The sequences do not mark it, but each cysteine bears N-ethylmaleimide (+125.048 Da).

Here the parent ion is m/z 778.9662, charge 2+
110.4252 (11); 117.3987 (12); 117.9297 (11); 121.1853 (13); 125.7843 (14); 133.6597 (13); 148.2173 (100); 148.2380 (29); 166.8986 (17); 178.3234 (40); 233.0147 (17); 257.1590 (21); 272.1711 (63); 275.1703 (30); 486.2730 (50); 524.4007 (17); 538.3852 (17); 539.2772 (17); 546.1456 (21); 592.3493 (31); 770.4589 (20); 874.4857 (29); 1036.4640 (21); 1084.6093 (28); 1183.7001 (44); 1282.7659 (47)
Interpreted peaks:
257.16  y(2)-H2O+
275.17  y(2)+
486.27  b(10)++
592.35  b(12)++
770.46  prec-NH3++
874.49  b(9)+
1183.70  b(12)+
1282.77  b(13)+
Peptide candidates:
- LRGNPPAPAPIVVQK [0.90]
Modifications: none
Monoisotopic mass: 1555.9198 Da
Intensity explained: 37%
Neutral mass: 1555.918 Da

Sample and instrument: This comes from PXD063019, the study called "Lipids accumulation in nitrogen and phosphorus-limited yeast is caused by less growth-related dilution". Organisms in this study: Yarrowia lipolytica and Rhodotorula toruloides. Sample details: strain: IFO0880; material: cells; method: label-free data-dependent acquisition, Orbitrap Fusion Lumos. The digestion used trypsin. MS/MS fragmentation: HCD.